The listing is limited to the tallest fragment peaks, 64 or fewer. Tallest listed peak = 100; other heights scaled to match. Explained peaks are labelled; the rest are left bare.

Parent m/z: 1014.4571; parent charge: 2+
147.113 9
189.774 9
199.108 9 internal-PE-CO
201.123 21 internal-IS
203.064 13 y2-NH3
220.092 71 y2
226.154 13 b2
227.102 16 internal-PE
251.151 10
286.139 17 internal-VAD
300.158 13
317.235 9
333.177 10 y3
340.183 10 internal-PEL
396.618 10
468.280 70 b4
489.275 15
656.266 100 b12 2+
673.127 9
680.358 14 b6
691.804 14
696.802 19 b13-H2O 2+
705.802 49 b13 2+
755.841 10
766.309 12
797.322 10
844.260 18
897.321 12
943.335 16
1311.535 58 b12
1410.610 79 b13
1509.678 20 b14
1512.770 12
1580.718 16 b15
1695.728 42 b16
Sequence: KPELPDGDNDDDVVADISN, probability 99%
Mods: none; Precursor error: +1.4 ppm; Matched intensity: 77%; Backbone bonds with an ion: 9 of 18; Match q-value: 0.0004; Protein match: Scinderin (Scin, Q60604); Location: 227-245; Taxon: Mus musculus; Measured neutral mass: 2026.900 Da; Stretches of unproven order: K1-P2, E3-L4, P5-D6, G7-D12, S18-N19

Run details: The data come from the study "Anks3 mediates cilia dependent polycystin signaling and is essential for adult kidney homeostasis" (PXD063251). In terms of species, the sample is from Mus musculus. Anti-Anks3 immunoprecipitation with Protein G magnetic beads; SDS-PAGE, 75 kDa band excised, in-gel reduction, alkylation and trypsin digestion; nanoACQUITY C18 nanoLC, Orbitrap HCD MS/MS, label-free quantitation, triplicate injections. Sample details: strain: Pkd1 flox/flox; Pax8rtTA; TetOCre; material: primary kidney cell culture; extract: anti-Anks3 immunoprecipitate, 75 kDa gel band. Proteolytic enzyme: trypsin. The spectra were recorded on Q Exactive Plus.